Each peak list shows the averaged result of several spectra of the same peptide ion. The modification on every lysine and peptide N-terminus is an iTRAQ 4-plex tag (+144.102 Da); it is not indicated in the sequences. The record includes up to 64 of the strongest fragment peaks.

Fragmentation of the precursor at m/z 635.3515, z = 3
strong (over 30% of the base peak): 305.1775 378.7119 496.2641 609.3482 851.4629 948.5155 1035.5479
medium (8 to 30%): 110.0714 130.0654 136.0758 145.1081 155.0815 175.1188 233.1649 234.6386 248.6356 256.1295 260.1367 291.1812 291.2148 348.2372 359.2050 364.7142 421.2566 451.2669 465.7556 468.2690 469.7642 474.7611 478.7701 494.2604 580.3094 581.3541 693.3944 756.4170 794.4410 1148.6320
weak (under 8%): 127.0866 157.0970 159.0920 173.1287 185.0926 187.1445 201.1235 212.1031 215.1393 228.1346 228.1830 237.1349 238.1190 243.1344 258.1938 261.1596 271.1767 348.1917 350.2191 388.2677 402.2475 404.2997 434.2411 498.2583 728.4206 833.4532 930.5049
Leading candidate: DVHLFISPGTLEYLR
Certainty: 0.99
PTMs: only the fixed ones
Molecular formula: C86[13C]3H138N21[15N]O24
Intensity explained: 83%
Peak annotations:
110.0714,immonium H
127.0866,int PG-CO
136.0758,immonium Y
145.1081,cleaved tag
155.0815,int PG
157.0970,int SP-CO
173.1287,int IS-CO
175.1188,y(1)
185.0926,int SP
187.1445,int TL-CO
201.1235,int IS
215.1393,int TL
233.1649,int LF-CO
237.1349,int VH
238.1190,int PGT-H2O
243.1344,int LE
248.6356,b(3)++
256.1295,int PGT
260.1367,b(1)
261.1596,int LF
271.1767,y(2)-NH3
305.1775,b(4)++
348.1917,int FIS
350.2191,int VHL
359.2050,b(2)
378.7119,b(5)++
434.2411,y(3)-NH3
451.2669,y(3)
465.7556,y(8)-H2O++
468.2690,a(3)
469.7642,b(7)-H2O++
474.7611,y(8)++
478.7701,b(7)++
496.2641,b(3)
498.2583,int PGTLE
580.3094,y(4)
581.3541,a(4)
609.3482,b(4)
693.3944,y(5)
728.4206,a(5)
756.4170,b(5)
794.4410,y(6)
833.4532,y(7)-H2O
851.4629,y(7)
930.5049,y(8)-H2O
948.5155,y(8)
1035.5479,y(9)
1148.6320,y(10)

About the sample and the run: Sample source (organism): Plasmodium falciparum. Fragmented by HCD.